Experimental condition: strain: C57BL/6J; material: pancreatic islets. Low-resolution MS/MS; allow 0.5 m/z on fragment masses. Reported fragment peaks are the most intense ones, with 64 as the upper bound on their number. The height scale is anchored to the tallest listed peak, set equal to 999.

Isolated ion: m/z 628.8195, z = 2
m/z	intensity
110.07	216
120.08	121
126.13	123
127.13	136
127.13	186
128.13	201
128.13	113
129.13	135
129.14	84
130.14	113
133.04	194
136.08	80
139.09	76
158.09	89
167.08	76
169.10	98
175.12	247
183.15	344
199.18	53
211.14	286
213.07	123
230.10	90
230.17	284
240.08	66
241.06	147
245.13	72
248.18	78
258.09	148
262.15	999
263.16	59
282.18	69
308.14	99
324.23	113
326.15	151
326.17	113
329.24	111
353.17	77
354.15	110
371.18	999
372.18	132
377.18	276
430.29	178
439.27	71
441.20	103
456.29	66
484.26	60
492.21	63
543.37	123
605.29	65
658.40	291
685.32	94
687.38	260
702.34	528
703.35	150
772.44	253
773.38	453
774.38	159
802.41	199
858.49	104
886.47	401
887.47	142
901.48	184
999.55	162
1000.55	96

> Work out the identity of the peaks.
mz,ion
120.08,imm F
158.09,y1-NH3
175.12,y1
183.15,b2-H2O
282.18,b3-H2O
353.17,b4-H2O
371.18,b4
372.18,b4 iso1
430.29,y9-H3PO4 2+
439.27,y4-NH3
484.26,b5
685.32,y6-NH3
702.34,y6
703.35,y6 iso1
773.38,y7
774.38,y7 iso1
858.49,b9
886.47,y8
887.47,y8 iso1

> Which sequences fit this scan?
LSVAIAFVGGS[Phospho]R (good, 85%)

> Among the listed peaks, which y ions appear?
y1, y6, y7 and y8.

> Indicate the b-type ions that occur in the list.
b4, b5 and b9.

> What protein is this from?
ATP-binding cassette sub-family A member 7 (Abca7, Q91V24), residues 945 to 956; number of other genes with the same peptide: 1.